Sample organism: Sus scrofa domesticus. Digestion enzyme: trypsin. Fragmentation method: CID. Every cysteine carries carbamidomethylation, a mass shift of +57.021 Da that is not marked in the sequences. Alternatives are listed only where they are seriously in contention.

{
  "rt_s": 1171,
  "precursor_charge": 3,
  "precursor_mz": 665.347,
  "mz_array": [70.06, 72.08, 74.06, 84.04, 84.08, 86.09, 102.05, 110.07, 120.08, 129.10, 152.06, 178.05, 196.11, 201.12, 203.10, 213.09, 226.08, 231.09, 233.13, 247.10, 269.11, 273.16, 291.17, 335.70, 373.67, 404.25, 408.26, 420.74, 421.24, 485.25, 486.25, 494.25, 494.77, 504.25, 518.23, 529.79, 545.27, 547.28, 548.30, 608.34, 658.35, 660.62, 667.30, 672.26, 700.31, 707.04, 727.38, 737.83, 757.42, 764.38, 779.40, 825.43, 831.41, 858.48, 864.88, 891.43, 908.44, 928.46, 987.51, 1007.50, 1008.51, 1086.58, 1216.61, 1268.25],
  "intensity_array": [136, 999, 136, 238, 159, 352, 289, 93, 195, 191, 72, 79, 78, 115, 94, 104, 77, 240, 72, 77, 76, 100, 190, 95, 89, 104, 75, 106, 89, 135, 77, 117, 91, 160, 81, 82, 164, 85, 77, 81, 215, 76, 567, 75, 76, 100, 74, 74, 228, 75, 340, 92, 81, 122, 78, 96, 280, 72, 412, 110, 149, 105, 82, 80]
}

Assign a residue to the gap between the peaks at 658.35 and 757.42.
The spacing of 99.07 matches valine (V), whose residue mass is 99.07.

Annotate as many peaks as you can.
[(74.06, "y1^2 +K"), (291.17, "y3 +GS"), (404.25, "y4 +L"), (608.34, "y6 +GF"), (779.40, "y8 +NG"), (908.44, "y9 +E"), (1007.50, "y10 +V"), (504.25, "y10^2"), (545.27, "b5"), (658.35, "b6 +L"), (757.42, "b7 +V"), (858.48, "b8 +T"), (987.51, "b9 +E"), (494.25, "b9^2"), (1086.58, "b10 +V"), (273.16, "y3-H2O"), (891.43, "y9-NH3"), (420.74, "b8-H2O^2"), (485.25, "b9-H2O^2"), (201.12, "internal VT"), (213.09, "internal PD"), (70.06, "imm(P)"), (72.08, "imm(V)"), (84.08, "imm(K-NH3)"), (86.09, "imm(L/I)"), (102.05, "imm(E)"), (120.08, "imm(F)")]

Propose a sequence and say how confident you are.
KGPDFLVTEVENGGFLGSK
Match confidence: firm, 99%

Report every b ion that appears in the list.
b5, b6, b7, b8, b9 and b10.

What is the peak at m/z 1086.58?
What appears at m/z 1086.58 is b10, namely the first 10 residues (KGPDFLVTEV), charge 1+.